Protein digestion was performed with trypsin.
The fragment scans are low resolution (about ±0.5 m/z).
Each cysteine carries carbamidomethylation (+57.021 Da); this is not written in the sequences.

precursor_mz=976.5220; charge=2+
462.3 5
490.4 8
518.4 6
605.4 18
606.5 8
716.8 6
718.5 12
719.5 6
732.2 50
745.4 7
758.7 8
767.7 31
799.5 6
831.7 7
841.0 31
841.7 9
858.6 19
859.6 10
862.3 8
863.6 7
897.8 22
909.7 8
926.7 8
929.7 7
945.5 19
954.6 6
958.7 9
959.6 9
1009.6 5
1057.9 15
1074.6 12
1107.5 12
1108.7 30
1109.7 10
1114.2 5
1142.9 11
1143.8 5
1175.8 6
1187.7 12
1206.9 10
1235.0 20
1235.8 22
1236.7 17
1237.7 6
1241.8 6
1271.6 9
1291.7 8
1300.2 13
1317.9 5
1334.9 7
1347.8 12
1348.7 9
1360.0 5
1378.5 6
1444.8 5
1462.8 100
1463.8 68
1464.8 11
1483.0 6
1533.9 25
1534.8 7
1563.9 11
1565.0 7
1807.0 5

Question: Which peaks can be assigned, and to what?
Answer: 518.4 y4, 605.4 y5 +S, 718.5 y6 +I, 831.7 y7 +I, 945.5 y8 +N, 1108.7 y9 +Y, 1462.8 y12 +PEK, 732.2 y12(2+), 1533.9 y13 +A, 767.7 y13(2+), 841.0 y14(2+) +F, 897.8 y15(2+) +L, 490.4 b5, 1347.8 b12, 1563.9 b14 +SE, 1444.8 y12-H2O, 758.7 y13-H2O(2+), 462.3 a5, 606.5 y5 iso1, 719.5 y6 iso1, 1109.7 y9 iso1, 1348.7 b12 iso1, 1463.8 y12 iso1, 1534.8 y13 iso1, 1565.0 b14 iso1

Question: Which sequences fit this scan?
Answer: SALFAPEKYNIISEIEK (0.99)

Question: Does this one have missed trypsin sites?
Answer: Yes: after K8 (1 in all).

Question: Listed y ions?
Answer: y4, y5, y6, y7, y8, y9, y12, y13, y14 and y15.

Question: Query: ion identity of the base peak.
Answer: The identity of the m/z 1462.8 peak is y12: the last 12 residues (PEKYNIISEIEK), charge 1+.